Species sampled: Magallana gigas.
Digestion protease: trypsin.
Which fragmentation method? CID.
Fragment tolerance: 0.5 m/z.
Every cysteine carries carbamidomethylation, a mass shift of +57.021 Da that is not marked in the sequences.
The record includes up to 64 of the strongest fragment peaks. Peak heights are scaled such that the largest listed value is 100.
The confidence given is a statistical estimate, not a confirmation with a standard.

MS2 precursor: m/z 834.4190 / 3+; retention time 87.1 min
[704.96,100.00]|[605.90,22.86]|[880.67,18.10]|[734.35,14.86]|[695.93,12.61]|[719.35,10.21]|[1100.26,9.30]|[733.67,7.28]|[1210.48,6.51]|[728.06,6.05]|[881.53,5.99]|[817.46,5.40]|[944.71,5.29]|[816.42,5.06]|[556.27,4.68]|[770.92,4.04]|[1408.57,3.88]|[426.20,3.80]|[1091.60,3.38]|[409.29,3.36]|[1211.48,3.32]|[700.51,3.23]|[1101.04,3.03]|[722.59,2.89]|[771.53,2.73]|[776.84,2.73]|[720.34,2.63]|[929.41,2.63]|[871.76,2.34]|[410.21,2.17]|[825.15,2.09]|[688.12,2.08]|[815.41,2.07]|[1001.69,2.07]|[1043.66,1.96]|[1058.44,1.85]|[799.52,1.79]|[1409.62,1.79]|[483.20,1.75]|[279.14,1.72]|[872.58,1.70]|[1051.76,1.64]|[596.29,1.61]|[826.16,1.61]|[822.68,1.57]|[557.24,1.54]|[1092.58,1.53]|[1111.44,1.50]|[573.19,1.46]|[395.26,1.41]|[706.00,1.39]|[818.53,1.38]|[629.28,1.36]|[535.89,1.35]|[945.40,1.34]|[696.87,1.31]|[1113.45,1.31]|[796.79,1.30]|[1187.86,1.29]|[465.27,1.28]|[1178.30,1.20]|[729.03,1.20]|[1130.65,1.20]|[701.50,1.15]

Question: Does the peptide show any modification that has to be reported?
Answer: Yes. The peptide carries the following: acetylation on the N-terminus.

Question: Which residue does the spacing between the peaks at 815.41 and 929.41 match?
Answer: The match is asparagine (N): gap 114.00, residue mass 114.04.

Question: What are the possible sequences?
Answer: (+42.01)-MEPTLKPASNFNAENDANVLRK (0.99)

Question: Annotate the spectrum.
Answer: y12 2+ 695.93 | y6 700.51 | y6 isotope 701.50 | b13 2+ 722.59 | y21 3+ 776.84 | y7 815.41 | y16 2+ 880.67 | y8 929.41 | y17 2+ 944.71 | y20 2+ or b20 2+ 1100.26

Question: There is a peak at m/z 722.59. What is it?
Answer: m/z 722.59: b13 2+, the first 13 residues (MEPTLKPASNFNA), charge 2+.

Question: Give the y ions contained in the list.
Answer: y6, y7, y8, y12, y16, y17 and y21.